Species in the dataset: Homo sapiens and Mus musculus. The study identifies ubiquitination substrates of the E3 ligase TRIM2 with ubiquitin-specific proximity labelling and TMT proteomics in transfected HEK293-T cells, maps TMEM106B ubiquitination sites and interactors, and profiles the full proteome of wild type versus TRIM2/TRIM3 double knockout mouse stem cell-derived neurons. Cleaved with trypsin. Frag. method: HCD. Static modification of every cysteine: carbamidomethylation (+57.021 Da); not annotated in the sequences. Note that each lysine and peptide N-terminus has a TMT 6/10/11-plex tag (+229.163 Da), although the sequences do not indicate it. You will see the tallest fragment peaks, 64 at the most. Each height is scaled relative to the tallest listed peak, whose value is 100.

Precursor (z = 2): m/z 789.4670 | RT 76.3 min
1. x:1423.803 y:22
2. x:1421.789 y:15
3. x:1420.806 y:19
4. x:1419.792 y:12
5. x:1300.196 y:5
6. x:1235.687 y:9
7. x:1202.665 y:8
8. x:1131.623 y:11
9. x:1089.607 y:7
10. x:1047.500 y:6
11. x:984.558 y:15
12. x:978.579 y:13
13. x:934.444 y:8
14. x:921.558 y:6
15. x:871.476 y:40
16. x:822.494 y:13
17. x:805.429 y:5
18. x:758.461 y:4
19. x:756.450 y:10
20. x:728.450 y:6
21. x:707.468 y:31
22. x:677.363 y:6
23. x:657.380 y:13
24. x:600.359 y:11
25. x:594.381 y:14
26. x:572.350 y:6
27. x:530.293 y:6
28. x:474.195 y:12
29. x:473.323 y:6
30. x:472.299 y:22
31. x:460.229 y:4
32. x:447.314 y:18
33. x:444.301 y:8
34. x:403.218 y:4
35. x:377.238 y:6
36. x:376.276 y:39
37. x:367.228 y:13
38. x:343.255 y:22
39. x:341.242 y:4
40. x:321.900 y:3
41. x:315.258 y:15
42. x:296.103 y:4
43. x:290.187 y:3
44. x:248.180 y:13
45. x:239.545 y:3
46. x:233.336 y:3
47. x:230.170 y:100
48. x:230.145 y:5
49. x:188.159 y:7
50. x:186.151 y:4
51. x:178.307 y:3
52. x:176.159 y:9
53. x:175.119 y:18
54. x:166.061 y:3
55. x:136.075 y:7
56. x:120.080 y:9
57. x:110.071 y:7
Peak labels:
- 230.170: tag ion
- 871.476: b6
- 376.276: y1
- 707.468: y4
- 472.299: b2
- 343.255: b1
- 447.314: y2
- 315.258: a1
- 984.558: b7
- 594.381: y3
- 978.579: y7
- 657.380: b4
- 822.494: y5
- 600.359: b3
- 1131.623: b8
- 756.450: b5
- 1235.687: y9
- 120.080: immonium F
- 444.301: a2
- 1202.665: b9
- 1089.607: y8-NH3
- 728.450: a5
- 921.558: y6
Call: LEQGVDLFAK (very strong, 99%)
Elemental formula: C67[13C]8H122N14[15N]2O20 | Calculated monoisotopic mass: 1576.9230 Da | Intensity explained: 63% | Backbone bonds with an ion: 9 of 9 | Protein: Zinc finger, imprinted 1 (Zim1, Q8C393) | Location: 102-111 | Organism: Mus musculus | Precursor neutral mass: 1576.919 Da | Residues whose order the peaks leave open: none